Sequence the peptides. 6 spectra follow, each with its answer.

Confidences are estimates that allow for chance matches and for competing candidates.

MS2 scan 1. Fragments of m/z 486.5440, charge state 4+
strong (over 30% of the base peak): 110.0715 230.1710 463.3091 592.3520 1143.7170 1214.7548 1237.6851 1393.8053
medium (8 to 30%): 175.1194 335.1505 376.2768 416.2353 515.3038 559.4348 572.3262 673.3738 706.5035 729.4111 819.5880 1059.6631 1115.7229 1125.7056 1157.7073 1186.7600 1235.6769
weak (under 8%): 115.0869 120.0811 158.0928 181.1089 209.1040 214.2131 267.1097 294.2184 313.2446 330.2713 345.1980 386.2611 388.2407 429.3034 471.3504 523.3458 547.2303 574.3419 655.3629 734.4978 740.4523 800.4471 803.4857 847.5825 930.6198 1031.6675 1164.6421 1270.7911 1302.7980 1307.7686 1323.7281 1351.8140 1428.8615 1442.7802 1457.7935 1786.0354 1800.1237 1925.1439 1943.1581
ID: (tmt)-DAVGTLK(tmt)AHESK(tmt)
Match confidence: 99%
Peak assignments:
| m/z | ion |
|---|---|
| 110.0715 | H immonium |
| 181.1089 | internal AH-CO |
| 209.1040 | internal AH |
| 230.1710 | whole tag |
| 267.1097 | internal HE |
| 345.1980 | b1 |
| 376.2768 | y1 |
| 388.2407 | a2 |
| 416.2353 | b2 |
| 429.3034 | internal K(tmt)A |
| 463.3091 | y2 |
| 471.3504 | internal LK(tmt) |
| 515.3038 | b3 |
| 572.3262 | b4 |
| 574.3419 | y3-H2O |
| 592.3520 | y3 |
| 655.3629 | b5-H2O |
| 673.3738 | b5 |
| 729.4111 | y4 |
| 800.4471 | y5 |
| 1115.7229 | a7 |
| 1125.7056 | b7-H2O |
| 1143.7170 | b7 |
| 1157.7073 | y6 |
| 1186.7600 | a8 |
| 1214.7548 | b8 |
| 1270.7911 | y7 |
| 1351.8140 | b9 |
| 1428.8615 | y9 |
| 1943.1581 | p |

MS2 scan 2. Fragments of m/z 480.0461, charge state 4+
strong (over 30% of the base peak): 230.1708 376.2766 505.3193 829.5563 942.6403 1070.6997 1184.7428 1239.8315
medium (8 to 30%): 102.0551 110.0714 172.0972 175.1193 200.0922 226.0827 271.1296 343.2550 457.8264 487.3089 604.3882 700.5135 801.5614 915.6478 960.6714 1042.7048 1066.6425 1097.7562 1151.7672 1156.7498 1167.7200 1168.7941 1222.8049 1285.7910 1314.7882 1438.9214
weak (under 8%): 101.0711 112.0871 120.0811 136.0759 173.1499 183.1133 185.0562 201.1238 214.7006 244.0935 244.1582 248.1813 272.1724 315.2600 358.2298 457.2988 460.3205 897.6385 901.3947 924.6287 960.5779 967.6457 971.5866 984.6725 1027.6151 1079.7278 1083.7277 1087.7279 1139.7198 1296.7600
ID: (tmt)-LK(tmt)ELQNEVEK(tmt)
Match confidence: 99%
Peak assignments:
| m/z | ion |
|---|---|
| 101.0711 | Q immonium |
| 102.0551 | E immonium |
| 226.0827 | internal NE-H2O |
| 230.1708 | whole tag |
| 244.0935 | internal NE |
| 244.1582 | y2-H2O^2 |
| 315.2600 | a1 |
| 343.2550 | b1 |
| 376.2766 | y1 |
| 487.3089 | y2-H2O |
| 505.3193 | y2 |
| 604.3882 | y3 |
| 700.5135 | b2 |
| 801.5614 | a3 |
| 829.5563 | b3 |
| 924.6287 | b4-H2O |
| 942.6403 | b4 |
| 1042.7048 | a5 |
| 1070.6997 | b5 |
| 1156.7498 | a6 |
| 1167.7200 | b6-NH3 |
| 1184.7428 | b6 |
| 1296.7600 | b7-NH3 |

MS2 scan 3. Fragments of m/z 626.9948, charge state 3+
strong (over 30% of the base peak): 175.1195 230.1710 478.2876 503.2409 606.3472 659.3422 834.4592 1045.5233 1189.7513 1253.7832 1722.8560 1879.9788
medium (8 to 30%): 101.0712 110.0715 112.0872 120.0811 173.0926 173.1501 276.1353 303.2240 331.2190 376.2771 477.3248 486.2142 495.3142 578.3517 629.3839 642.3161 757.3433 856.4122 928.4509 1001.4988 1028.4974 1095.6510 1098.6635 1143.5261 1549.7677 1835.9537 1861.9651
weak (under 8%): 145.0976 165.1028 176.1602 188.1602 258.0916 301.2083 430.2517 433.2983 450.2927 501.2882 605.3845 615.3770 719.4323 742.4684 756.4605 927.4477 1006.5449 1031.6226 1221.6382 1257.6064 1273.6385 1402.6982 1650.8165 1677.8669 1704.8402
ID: (tmt)-TFQLDTAVDRPC(cam)AR
Match confidence: 99%
Peak assignments:
| m/z | ion |
|---|---|
| 101.0712 | Q immonium |
| 112.0872 | R-NH3 immonium |
| 120.0811 | F immonium |
| 145.0976 | internal TA-CO |
| 173.0926 | internal TA |
| 175.1195 | y1 |
| 230.1710 | whole tag |
| 258.0916 | internal PC(cam) |
| 276.1353 | internal FQ |
| 303.2240 | a1 |
| 331.2190 | b1 |
| 450.2927 | a2 |
| 478.2876 | b2 |
| 486.2142 | y4-NH3 |
| 503.2409 | y4 |
| 578.3517 | a3 |
| 606.3472 | b3 |
| 642.3161 | y5-NH3 |
| 659.3422 | y5 |
| 719.4323 | b4 |
| 757.3433 | y6-NH3 |
| 834.4592 | b5 |
| 856.4122 | y7-NH3 |
| 927.4477 | y8-NH3 |
| 1006.5449 | b7 |
| 1028.4974 | y9-NH3 |
| 1045.5233 | y9 |
| 1143.5261 | y10-NH3 |
| 1273.6385 | y11 |

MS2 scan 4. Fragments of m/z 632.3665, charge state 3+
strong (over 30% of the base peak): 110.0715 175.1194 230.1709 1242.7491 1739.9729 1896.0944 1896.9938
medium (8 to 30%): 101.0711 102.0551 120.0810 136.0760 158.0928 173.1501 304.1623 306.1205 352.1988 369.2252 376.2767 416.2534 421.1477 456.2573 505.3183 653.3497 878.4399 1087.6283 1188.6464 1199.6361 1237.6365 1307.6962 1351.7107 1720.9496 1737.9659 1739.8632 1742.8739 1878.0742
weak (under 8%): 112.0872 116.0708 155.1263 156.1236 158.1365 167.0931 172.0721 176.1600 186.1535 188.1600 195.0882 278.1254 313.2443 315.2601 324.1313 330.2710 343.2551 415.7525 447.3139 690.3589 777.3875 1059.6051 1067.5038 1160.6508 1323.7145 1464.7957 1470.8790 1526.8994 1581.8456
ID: (tmt)-LQK(tmt)ELGDVQGHGR
Match confidence: 90%
Peak assignments:
| m/z | ion |
|---|---|
| 101.0711 | Q immonium |
| 102.0551 | E immonium |
| 110.0715 | H immonium |
| 112.0872 | R-NH3 immonium |
| 158.0928 | y1-NH3 |
| 175.1194 | y1 |
| 230.1709 | whole tag |
| 315.2601 | a1 |
| 343.2551 | b1 |
| 653.3497 | y6 |
| 1242.7491 | b7 |
| 1526.8994 | b10 |

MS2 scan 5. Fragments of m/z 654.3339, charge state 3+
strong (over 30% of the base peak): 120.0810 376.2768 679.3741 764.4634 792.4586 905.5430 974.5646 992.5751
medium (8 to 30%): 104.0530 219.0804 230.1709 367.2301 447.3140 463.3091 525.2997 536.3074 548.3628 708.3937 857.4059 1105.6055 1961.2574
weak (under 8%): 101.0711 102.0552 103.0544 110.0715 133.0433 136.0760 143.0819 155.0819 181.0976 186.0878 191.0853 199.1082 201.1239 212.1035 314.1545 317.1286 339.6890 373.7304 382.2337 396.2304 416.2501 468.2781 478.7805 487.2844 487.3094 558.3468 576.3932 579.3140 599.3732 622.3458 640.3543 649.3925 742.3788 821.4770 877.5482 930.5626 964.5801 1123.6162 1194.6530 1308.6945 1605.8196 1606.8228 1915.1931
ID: (tmt)-WYYDPTEQIC(cam)K(tmt)
Match confidence: 90%
Peak assignments:
| m/z | ion |
|---|---|
| 101.0711 | Q immonium |
| 102.0552 | E immonium |
| 133.0433 | C(cam) immonium |
| 136.0760 | Y immonium |
| 230.1709 | whole tag |
| 376.2768 | y1 |
| 416.2501 | b1 |
| 536.3074 | y2 |
| 579.3140 | b2 |
| 649.3925 | y3 |
| 742.3788 | b3 |
| 857.4059 | b4 |

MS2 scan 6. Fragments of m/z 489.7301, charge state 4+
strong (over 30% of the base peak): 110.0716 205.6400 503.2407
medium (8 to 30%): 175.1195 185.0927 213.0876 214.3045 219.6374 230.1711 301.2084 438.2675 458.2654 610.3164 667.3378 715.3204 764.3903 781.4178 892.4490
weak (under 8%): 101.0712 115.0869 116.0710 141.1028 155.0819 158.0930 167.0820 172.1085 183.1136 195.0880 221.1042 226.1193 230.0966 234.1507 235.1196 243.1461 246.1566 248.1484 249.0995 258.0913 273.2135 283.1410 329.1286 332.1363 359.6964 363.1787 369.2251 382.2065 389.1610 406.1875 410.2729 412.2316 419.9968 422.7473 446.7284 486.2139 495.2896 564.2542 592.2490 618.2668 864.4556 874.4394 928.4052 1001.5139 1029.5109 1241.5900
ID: (tmt)-AHGDGPQHPDPDPC(cam)AR
Match confidence: 99%
Peak assignments:
| m/z | ion |
|---|---|
| 101.0712 | Q immonium |
| 110.0716 | H immonium |
| 155.0819 | internal GP |
| 158.0930 | y1-NH3 |
| 175.1195 | y1 |
| 185.0927 | internal PD-CO |
| 195.0880 | internal HG |
| 213.0876 | internal PD |
| 219.6374 | b2^2 |
| 226.1193 | internal PQ |
| 230.0966 | internal PC(cam)-CO |
| 230.1711 | whole tag |
| 235.1196 | internal HP |
| 246.1566 | y2 |
| 248.1484 | b3^2 |
| 258.0913 | internal PC(cam) |
| 273.2135 | a1 |
| 283.1410 | internal GPQ |
| 301.2084 | b1 |
| 329.1286 | internal PC(cam)A |
| 363.1787 | internal PQH |
| 389.1610 | y3-NH3 |
| 406.1875 | y3 |
| 410.2729 | a2 |
| 438.2675 | b2 |
| 446.7284 | b7^2 |
| 486.2139 | y4-NH3 |
| 495.2896 | b3 |
| 503.2407 | y4 |
| 610.3164 | b4 |
| 618.2668 | y5 |
| 667.3378 | b5 |
| 715.3204 | y6 |
| 764.3903 | b6 |
| 864.4556 | a7 |
| 874.4394 | b7-H2O |
| 892.4490 | b7 |
| 1001.5139 | a8 |
| 1029.5109 | b8 |
| 1241.5900 | b10 |

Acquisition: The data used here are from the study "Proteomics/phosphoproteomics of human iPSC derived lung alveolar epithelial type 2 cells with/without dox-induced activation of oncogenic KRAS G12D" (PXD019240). The material is from Homo sapiens. Protease: trypsin. Spectra from Q Exactive HF-X. Fragment m/z values are singly charged equivalents where a charge could be assigned, and as recorded otherwise.